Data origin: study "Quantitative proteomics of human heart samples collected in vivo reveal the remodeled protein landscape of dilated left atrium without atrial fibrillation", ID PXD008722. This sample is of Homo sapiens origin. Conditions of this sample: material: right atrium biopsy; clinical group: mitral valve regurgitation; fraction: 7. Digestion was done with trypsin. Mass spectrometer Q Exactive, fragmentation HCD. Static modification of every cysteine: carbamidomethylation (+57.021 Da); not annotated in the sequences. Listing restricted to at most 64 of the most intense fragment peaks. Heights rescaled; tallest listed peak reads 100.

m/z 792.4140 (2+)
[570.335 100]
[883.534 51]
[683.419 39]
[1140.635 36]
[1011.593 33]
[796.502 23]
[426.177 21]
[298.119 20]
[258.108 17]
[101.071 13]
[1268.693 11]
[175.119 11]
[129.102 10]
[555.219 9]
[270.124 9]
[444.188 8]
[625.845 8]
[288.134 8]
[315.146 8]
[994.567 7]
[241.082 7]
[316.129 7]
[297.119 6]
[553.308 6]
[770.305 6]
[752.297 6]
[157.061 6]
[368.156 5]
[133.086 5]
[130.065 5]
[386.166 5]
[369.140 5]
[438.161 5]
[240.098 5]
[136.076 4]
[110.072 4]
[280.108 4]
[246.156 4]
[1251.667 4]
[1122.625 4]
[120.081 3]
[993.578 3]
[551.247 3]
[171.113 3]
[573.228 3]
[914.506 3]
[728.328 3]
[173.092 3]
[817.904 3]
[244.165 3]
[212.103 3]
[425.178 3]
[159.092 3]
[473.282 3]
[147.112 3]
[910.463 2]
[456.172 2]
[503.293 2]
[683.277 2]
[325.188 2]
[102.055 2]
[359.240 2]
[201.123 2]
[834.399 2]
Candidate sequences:
* EWQEQSIIPNLAR (prob. 99%)
Monoisotopic mass: 1582.8104 Da | Precursor mass error: +2.0 ppm | Bonds covered: 11 of 12 | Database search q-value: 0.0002 | Order taken from the database: E1-W2
Marked peaks: 570.34 y5+, 883.53 y8+, 683.42 y6+, 1140.64 y10+, 1011.59 y9+, 796.50 y7+, 426.18 b3-H2O+, 298.12 b2-H2O+, 258.11 internal QE, 101.07 immonium Q, 1268.69 y11+, 175.12 y1+, 555.22 b4-H2O+, 444.19 b3+, 625.85 y11-H2O++, 288.13 a2+, 315.15 internal WQ, 994.57 y9-NH3+, 316.13 b2+, 553.31 y5-NH3+, 770.31 b6-H2O+, 368.16 internal QEQ-H2O, 386.17 internal QEQ, 240.10 internal QE-H2O, 246.16 y2+, 1251.67 y11-NH3+, 1122.63 y10-H2O+, 993.58 y9-H2O+, 573.23 b4+, 212.10 internal PN, 159.09 immonium W, 473.28 y4+, 683.28 b5-H2O+, 325.19 internal IPN, 102.06 a1+, 359.24 y3+, 201.12 internal SI